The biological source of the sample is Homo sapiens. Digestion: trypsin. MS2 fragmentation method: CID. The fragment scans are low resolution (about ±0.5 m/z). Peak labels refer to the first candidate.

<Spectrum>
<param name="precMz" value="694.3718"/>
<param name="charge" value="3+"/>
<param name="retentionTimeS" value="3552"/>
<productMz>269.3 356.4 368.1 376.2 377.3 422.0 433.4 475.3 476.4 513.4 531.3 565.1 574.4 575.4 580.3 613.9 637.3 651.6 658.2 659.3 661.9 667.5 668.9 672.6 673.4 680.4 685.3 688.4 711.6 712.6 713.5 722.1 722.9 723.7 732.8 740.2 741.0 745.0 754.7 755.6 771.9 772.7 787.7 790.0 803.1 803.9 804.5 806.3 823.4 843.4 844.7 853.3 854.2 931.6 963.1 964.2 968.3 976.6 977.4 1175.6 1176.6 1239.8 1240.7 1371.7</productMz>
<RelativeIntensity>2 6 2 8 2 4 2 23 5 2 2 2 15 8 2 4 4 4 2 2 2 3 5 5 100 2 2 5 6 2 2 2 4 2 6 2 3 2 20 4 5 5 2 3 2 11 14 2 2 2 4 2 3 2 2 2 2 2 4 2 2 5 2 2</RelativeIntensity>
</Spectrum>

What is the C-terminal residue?
K (lysine).

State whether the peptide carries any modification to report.
Yes, this peptide carries a TMT 6/10/11-plex tag on the N-terminus, oxidation on M4 and a TMT 6/10/11-plex tag on K13.

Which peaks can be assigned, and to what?
* 356.4 = y4++
* 376.2 = y1
* 377.3 = y1 isotope
* 422.0 = y5++
* 475.3 = y2
* 476.4 = y2 isotope
* 513.4 = b6++
* 574.4 = y3
* 658.2 = b3
* 711.6 = y4
* 754.7 = b10++
* 803.9 = b11++
* 1239.8 = b8
* 1240.7 = b8 isotope

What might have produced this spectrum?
{"(tmt)-WLEM(ox)YGVDMHVVK(tmt)": 0.95}